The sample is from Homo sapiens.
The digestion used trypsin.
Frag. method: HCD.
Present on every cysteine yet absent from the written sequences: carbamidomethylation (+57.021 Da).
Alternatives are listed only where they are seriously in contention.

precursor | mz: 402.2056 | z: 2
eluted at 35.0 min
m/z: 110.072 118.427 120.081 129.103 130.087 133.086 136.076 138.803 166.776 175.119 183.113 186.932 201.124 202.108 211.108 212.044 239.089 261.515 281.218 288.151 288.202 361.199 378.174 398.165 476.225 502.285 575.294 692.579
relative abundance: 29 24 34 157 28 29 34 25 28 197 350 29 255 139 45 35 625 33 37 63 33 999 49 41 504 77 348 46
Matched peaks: 175.119 y1 +R, 361.199 y2 +W, 476.225 y3 +D, 575.294 y4 +V, 288.151 y4^2, 211.108 b2-18, 201.124 a2
Match: EVVDWR
Assignment confidence: 98%
Other candidates: none in contention
Mods: none
Precursor mass error: -0.9 ppm
Share of listed intensity explained: 56%
Cleavages seen: 4 of 5
Protein match: Translation initiation factor IF-2, mitochondrial (MTIF2, P46199)
Organism: Homo sapiens
Neutral mass: 802.397 Da
Residues the ladder does not order: E1-V2